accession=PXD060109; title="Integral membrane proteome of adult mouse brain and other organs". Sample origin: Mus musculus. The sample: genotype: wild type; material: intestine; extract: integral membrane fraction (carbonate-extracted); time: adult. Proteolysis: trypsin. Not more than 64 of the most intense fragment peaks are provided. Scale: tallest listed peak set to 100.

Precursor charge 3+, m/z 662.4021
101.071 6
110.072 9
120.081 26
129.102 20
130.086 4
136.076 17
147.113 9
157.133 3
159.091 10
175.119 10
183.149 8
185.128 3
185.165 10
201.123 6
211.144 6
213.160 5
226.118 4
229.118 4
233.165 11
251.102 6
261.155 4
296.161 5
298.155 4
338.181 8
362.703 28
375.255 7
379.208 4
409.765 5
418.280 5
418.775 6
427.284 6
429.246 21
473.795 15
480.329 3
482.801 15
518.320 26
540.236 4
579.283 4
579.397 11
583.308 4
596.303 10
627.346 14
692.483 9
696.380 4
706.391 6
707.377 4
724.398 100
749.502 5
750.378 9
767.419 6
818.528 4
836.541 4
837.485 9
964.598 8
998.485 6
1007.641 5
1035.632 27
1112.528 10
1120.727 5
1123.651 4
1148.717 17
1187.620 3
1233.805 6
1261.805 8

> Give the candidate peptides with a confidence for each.
RPLLVLGSQALLPPTPANK [0.99]

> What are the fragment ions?
y1 = 147.113, y2 = 261.155, y4 = 429.246, y6 = 627.346, y7 = 724.398, y7^2 = 362.703, y8 = 837.485, b4 = 480.329, b5 = 579.397, b6 = 692.483, b7 = 749.502, b7^2 = 375.255, b8 = 836.541, b8^2 = 418.775, b9 = 964.598, b9^2 = 482.801, b10 = 1035.632, b10^2 = 518.320, b11 = 1148.717, b12 = 1261.805, y1-H2O = 129.102, y1-NH3 = 130.086, y7-H2O = 706.391, y7-NH3 = 707.377, b3-H2O^2 = 175.119, b8-H2O = 818.528, b8-H2O^2 = 409.765, b9-H2O^2 = 473.795, a10 = 1007.641, a11 = 1120.727, a12 = 1233.805, int. AL-CO = 157.133, int. PL-CO = 183.149, int. AL = 185.128, int. LV-CO = 185.165, int. PL = 211.144, int. LV = 213.160, int. PPT = 296.161, imm Q = 101.071

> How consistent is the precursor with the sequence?
The calculated m/z equals 662.4017; accordingly, the error equals +0.6 ppm.

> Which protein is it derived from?
2-hydroxyacyl-CoA lyase 2 (Ilvbl, Q8BU33), residues 285 to 303.

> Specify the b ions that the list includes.
b4, b5, b6, b7, b8, b9, b10, b11 and b12.